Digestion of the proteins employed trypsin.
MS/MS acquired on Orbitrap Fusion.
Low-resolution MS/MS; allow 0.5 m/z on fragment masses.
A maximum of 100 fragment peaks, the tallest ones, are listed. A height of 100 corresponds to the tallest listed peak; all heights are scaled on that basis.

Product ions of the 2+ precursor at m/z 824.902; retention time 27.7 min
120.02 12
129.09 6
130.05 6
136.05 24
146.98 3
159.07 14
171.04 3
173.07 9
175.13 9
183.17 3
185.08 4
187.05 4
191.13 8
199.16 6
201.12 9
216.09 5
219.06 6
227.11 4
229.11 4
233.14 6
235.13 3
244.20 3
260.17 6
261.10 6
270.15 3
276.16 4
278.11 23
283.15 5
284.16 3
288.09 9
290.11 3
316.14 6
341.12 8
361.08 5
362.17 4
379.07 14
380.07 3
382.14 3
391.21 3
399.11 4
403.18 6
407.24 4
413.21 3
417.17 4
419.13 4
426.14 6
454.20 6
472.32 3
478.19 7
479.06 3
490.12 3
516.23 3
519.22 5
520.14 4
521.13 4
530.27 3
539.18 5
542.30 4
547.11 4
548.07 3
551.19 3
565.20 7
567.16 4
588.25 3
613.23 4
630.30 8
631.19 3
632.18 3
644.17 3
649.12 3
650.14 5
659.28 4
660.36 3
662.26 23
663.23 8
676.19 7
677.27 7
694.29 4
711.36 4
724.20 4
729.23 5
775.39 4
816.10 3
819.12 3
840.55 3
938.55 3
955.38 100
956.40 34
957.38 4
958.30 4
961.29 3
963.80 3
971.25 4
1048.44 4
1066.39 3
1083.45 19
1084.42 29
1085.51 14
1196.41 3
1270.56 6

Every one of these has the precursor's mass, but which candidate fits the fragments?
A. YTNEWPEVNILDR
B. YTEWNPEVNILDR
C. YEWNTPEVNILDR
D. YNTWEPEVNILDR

Final answer: D, YNTWEPEVNILDR. Ion types: b and y; matched: 11 for A, 9 for B, 10 for C and 15 for D.

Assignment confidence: confident, 99%
Labelled peaks: {"imm(W)": 159.07, "y1": 175.13, "b2": 278.11, "y2": 290.11, "b3-H2O": 361.08, "b3": 379.07, "b3 iso1": 380.07, "y3": 403.18, "y4": 516.23, "b4-H2O": 547.11, "b4": 565.20, "y5-NH3": 613.23, "y5": 630.30, "y5 iso1": 631.19, "b5-H2O": 676.19, "b5": 694.29, "y6-H2O": 711.36, "y8": 955.38, "y8 iso1": 956.40, "y9": 1084.42, "y9 iso1": 1085.51, "y10": 1270.56}